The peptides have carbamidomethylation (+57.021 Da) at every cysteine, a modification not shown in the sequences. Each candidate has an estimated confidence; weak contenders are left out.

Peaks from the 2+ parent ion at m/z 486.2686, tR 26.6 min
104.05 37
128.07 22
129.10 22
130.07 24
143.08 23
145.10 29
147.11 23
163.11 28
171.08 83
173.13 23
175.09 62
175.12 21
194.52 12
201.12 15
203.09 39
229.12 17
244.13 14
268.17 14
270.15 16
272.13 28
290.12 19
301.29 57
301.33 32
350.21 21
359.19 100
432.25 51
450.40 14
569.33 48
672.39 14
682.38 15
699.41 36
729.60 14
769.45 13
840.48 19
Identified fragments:
- y1, 147.11
- y3, 359.19
- y5, 569.33
- y7, 769.45
- y8, 840.48
- b2, 203.09
- b3, 290.12
- y1-H2O, 129.10
- y2-H2O, 244.13
- a2, 175.09
- imm(M), 104.05
Best hit: MASIPLPDK
Confidence: high, 99%
Mods: none
Monoisotopic mass: 970.5158 Da
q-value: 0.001
Organism: Homo sapiens
Precursor neutral mass: 970.523 Da
Cleavage: one end was not made by the enzyme
Order not shown by the fragments: P5-L6, P7-D8

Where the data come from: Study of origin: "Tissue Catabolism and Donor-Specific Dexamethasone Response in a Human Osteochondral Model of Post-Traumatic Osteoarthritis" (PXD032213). The analysed material came from Homo sapiens. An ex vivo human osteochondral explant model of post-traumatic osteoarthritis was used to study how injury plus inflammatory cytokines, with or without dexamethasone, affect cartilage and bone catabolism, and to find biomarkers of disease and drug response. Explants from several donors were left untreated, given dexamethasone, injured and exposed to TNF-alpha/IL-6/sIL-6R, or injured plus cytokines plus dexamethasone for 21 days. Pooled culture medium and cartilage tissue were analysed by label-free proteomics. Experimental condition: material: explant culture medium; clinical group: normal (Collins grade 0-1); treatment: no treatment; time: pooled medium days 3-21; medium: low-glucose phenol red-free DMEM. Protease used: trypsin. How were the spectra acquired? On Q Exactive HF-X, using HCD.